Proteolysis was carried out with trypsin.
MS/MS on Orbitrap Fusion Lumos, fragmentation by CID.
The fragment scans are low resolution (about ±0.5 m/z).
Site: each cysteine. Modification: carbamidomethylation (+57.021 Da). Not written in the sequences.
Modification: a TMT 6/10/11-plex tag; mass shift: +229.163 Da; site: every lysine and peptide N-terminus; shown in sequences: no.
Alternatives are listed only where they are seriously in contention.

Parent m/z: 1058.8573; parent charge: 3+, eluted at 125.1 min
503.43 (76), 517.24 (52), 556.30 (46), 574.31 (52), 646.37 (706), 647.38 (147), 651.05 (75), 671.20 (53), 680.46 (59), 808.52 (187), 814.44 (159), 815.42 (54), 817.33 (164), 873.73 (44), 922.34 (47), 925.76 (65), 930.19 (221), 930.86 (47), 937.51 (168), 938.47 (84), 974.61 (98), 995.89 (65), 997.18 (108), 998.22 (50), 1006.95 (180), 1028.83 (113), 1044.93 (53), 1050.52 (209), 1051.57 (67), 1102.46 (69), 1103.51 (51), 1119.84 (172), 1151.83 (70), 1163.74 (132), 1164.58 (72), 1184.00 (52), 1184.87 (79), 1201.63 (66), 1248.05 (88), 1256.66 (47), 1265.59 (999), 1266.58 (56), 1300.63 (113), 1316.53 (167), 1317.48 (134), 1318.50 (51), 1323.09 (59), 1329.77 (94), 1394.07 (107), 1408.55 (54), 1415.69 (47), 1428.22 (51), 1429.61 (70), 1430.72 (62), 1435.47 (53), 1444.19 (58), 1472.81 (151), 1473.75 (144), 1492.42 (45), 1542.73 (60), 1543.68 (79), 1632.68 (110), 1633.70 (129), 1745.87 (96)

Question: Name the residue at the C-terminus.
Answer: Arginine, i.e. R.

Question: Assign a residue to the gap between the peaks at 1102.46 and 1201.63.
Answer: Measured gap 99.17 versus residue mass 99.07: a match to valine (V).

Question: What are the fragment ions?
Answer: 503.43 a3, 517.24 y4, 646.37 b4, 647.38 b4 isotope, 651.05 y10++, 680.46 y5, 808.52 y6, 814.44 b6, 815.42 b6 isotope, 817.33 y13++, 873.73 y14++, 930.19 y15++, 937.51 y7, 938.47 y7 isotope, 974.61 b7, 1006.95 b16++, 1050.52 y8, 1051.57 y8 isotope, 1102.46 b8, 1103.51 b8 isotope, 1119.84 b18++, 1163.74 y9, 1164.58 y9 isotope, 1184.00 b19++, 1201.63 b9, 1248.05 b20++, 1265.59 y21++, 1300.63 y10, 1316.53 b10, 1317.48 b10 isotope, 1329.77 b21++, 1394.07 b22++, 1415.69 y11, 1429.61 b11, 1430.72 b11 isotope, 1444.19 b23++, 1472.81 y12, 1473.75 y12 isotope, 1542.73 b12, 1632.68 y13, 1633.70 y13 isotope, 1745.87 y14

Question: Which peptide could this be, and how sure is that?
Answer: MGLDPACQVDIICGDHLLEQYQTLR [0.99]

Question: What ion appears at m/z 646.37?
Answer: At m/z 646.37: b4, corresponding to the first 4 residues (MGLD), charge 1+.

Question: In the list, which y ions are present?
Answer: y4, y5, y6, y7, y8, y9, y10, y11, y12, y13, y14, y15 and y21.

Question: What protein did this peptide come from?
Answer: Polycomb group RING finger protein 6 (PCGF6, Q9BYE7), residues 296 to 320.

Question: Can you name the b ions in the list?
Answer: b4, b6, b7, b8, b9, b10, b11, b12, b16, b18, b19, b20, b21, b22 and b23.